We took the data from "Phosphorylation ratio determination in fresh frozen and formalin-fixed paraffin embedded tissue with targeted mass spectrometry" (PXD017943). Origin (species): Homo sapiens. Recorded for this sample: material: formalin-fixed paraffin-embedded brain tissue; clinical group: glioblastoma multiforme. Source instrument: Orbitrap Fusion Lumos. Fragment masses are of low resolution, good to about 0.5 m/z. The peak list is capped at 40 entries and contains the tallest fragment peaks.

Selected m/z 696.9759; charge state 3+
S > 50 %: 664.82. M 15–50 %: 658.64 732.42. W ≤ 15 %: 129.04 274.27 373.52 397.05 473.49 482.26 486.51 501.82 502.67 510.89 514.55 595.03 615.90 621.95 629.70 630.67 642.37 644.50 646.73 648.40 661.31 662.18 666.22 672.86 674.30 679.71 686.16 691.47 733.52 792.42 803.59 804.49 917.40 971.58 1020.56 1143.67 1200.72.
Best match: TGS[Phospho]RPSSHGGGGPAAAEEEVR (prob. 0.30); or T[Phospho]GSRPSSHGGGGPAAAEEEVR (prob. 0.25); or TGSRPS[Phospho]SHGGGGPAAAEEEVR (prob. 0.20); or TGSRPSS[Phospho]HGGGGPAAAEEEVR (prob. 0.20)
Peak labels for the leading candidate: 274.27 is y2; 486.51 is y9++; 502.67 is b10++; 510.89 is b12-H3PO4++; 595.03 is b14-H3PO4++; 630.67 is b15-H3PO4++; 648.40 is b6-H2O; 661.31 is y5; 691.47 is precursor-H2O+++; 732.42 is y6; 733.52 is y6 iso1; 792.42 is b8-H3PO4; 803.59 is y7; 971.58 is y9; 1020.56 is b12-H3PO4